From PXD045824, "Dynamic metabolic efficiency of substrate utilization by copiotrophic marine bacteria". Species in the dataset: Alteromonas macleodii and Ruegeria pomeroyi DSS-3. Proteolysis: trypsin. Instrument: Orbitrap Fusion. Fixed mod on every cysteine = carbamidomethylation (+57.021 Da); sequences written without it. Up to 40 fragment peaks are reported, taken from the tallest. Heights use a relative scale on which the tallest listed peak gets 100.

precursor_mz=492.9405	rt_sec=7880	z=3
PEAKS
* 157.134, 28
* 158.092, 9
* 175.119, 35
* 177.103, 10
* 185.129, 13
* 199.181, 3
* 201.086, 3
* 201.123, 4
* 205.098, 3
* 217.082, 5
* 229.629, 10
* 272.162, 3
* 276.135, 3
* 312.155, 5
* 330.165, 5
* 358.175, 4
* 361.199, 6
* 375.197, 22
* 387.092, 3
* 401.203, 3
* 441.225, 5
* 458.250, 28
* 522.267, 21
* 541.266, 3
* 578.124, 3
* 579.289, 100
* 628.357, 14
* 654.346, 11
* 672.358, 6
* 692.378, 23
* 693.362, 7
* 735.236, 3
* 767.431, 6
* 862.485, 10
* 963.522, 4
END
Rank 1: ALTDLTGLLGFAER
Estimated probability: 0.99
Molecular formula: C66H109N17O21 | Error: +0.9 ppm | Intensity explained: 79% | Bonds covered: 10 of 13 | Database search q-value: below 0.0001 | Protein match: Ribosomal RNA small subunit methyltransferase G (rsmG, Q5LWF2) | Species: Ruegeria pomeroyi | Measured neutral mass: 1475.800 Da | Residues whose order the peaks leave open: A1-L2, T3-D4, A12-E13
Ions assigned: 175.119 (y1), 375.197 (y3), 522.267 (y4), 579.289 (y5), 692.378 (y6), 862.485 (y8), 963.522 (y9), 185.129 (b2), 401.203 (b4), 672.358 (b7), 158.092 (y1-NH3), 358.175 (y3-NH3), 654.346 (b7-H2O), 767.431 (b8-H2O), 157.134 (a2), 177.103 (internal GF-CO), 201.086 (internal AE), 205.098 (internal GF), 217.082 (internal TD), 272.162 (internal LTG), 276.135 (internal GFA), 312.155 (internal LTD-H2O), 330.165 (internal LTD)